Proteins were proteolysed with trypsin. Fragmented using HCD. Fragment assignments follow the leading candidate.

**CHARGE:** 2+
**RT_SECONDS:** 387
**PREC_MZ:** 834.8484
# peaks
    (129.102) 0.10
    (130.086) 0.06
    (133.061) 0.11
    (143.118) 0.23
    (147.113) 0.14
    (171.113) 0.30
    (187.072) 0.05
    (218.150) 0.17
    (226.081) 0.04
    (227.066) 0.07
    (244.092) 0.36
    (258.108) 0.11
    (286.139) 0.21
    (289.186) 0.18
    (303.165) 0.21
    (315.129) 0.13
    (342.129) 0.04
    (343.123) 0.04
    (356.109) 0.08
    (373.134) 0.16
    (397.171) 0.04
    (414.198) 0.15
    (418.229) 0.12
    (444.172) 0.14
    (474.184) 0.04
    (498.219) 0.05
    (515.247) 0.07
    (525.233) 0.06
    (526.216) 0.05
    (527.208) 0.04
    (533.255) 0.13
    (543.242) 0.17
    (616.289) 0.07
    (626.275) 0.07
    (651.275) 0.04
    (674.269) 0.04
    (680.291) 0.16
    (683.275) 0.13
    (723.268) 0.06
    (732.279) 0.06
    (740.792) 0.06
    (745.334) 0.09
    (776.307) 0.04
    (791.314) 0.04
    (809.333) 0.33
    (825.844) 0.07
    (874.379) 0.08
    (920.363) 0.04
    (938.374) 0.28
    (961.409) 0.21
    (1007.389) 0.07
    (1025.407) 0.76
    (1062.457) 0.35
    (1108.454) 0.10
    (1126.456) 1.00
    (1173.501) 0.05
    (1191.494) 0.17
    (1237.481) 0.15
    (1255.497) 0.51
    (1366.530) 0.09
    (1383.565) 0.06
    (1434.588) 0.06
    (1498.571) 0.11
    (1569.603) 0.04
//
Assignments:
  1126.456 y10
  1025.407 y9
  1255.497 y11
  244.092 DQ internal
  1062.457 y10-CH4SO
  809.333 y7
  171.113 b2
  938.374 y8
  143.118 a2
  961.409 y9-CH4SO
  286.139 b3
  289.186 y3
  1191.494 y11-CH4SO
  543.242 b5
  218.150 y2
  680.291 y6
  373.134 DQE internal
  1237.481 y11-H2O
  414.198 b4
  444.172 ADQE internal
  147.113 y1
  683.275 y12-H2O^2
  315.129 ADQ internal
  533.255 y5
  418.229 y4
  1498.571 y13
  258.108 QE internal
  129.102 y1-H2O
  1108.454 y10-H2O
  745.334 y7-CH4SO
  1366.530 y12-NH3
  874.379 y8-CH4SO
  626.275 b6-H2O
  616.289 y6-CH4SO
  1007.389 y9-H2O
  825.844 precursor-H2O^2
  515.247 y5-H2O
  525.233 b5-H2O
  130.086 y1-NH3
  1434.588 y13-CH4SO
  1383.565 y12
  740.792 y13-H2O^2
  187.072 AD internal
  526.216 b5-NH3
  920.363 y8-H2O
  474.184 DQET internal
  397.171 b4-NH3
  776.307 y14-H2O^2
Leading candidate: VADQETSEEM(+15.99)DEAAK (secure)
Mods: oxidation on M10; Monoisotopic mass: 1667.6832 Da; Error: -0.6 ppm; Intensity explained: 89%; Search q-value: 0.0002; Observed mass: 1667.682 Da; Order not fixed by the main ion series: V1-A2